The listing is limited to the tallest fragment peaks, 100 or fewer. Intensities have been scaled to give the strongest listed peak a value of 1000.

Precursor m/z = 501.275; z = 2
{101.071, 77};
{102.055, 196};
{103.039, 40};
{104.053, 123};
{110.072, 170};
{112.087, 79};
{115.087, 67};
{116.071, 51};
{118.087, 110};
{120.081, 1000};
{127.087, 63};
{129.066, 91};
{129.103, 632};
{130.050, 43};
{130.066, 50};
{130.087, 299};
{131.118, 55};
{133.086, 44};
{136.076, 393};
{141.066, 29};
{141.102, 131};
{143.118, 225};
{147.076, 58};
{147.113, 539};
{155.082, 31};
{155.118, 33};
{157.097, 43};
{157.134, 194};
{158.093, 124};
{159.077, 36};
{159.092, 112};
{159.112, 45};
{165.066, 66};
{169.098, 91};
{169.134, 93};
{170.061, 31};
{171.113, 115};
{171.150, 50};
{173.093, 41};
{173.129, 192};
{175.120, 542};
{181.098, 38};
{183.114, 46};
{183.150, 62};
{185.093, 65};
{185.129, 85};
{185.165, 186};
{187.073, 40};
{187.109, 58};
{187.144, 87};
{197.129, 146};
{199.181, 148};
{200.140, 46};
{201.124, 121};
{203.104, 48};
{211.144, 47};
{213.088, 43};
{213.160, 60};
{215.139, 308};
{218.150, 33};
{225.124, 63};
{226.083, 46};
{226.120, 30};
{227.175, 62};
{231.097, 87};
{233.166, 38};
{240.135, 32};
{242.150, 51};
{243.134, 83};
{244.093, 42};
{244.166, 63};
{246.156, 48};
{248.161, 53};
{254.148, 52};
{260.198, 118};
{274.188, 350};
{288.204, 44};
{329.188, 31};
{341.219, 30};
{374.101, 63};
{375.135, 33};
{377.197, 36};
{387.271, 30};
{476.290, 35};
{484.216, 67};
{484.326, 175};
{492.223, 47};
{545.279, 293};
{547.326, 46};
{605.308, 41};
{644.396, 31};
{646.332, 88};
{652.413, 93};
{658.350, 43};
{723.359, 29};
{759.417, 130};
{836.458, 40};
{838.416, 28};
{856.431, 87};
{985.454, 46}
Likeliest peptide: EILTPSWR - good
Theoretical neutral mass: 1000.5342 Da
Backbone bonds with an ion: 4 of 7
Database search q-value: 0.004
Observed mass: 1000.535 Da
Ions assigned: y1 at 175.120, y4 at 545.279, y5 at 646.332, y6 at 759.417, b2 at 243.134, y1-NH3 at 158.093, b2-H2O at 225.124, a1 at 102.055, a2 at 215.139, immonium R-NH3 at 112.087, immonium W at 159.092

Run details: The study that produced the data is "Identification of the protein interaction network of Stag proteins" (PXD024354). This sample is of Homo sapiens origin. The protease here was trypsin. Measured on Q Exactive. Fragments with a clear isotope pattern were recalculated as singly charged ions.